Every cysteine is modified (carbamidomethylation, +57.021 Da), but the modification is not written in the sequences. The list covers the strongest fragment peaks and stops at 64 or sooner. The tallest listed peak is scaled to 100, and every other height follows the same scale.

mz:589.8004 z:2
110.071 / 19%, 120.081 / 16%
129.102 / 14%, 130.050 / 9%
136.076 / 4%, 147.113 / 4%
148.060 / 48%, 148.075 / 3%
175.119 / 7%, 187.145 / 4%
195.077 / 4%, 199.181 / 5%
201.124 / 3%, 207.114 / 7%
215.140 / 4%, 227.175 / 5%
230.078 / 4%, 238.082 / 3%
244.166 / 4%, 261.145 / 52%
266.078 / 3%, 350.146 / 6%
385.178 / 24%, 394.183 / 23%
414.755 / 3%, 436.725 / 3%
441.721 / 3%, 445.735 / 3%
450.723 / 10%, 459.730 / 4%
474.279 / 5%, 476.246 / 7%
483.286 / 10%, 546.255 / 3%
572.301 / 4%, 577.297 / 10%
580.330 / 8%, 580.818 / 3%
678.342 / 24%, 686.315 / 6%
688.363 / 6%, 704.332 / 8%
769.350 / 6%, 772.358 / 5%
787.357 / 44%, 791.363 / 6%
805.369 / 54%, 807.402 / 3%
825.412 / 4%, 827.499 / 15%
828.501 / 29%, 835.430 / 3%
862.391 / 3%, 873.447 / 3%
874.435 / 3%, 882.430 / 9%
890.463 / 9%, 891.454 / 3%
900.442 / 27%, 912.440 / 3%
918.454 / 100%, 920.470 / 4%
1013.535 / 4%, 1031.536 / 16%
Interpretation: KDGSASGTTLLE
P(correct): 0.85
Mods: none
Calculated monoisotopic mass: 1177.5826 Da
Precursor error: +3.1 ppm
Explained intensity: 57%
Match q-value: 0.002
Peptide ends: one end was not made by the enzyme
Order taken from the database: K1-S6, G7-T9
Ion assignments: y1-H2O 130.05; y1 148.06; int. TL-CO 187.15; int. LL-CO 199.18; int. TL 215.14; int. LL 227.18; y2 261.15; b9-H2O^2 394.18; b10-H2O^2 450.72; b10^2 459.73; b6 546.26; b8-H2O 686.32; b9-H2O 787.36; b9 805.37; a10 890.46; b10-H2O 900.44; b10 918.45; b11-H2O 1013.54; b11 1031.54

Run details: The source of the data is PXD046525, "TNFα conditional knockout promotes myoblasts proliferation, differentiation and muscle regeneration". The sample under study is from Mus musculus. Recorded for this sample: material: primary myoblasts; genotype: floxed control (Tnf flox); time: 2 days differentiation; extract: cytoplasmic protein fraction. Digestion protease: trypsin. The instrument in this experiment was Orbitrap Exploris 480; ions were fragmented by HCD.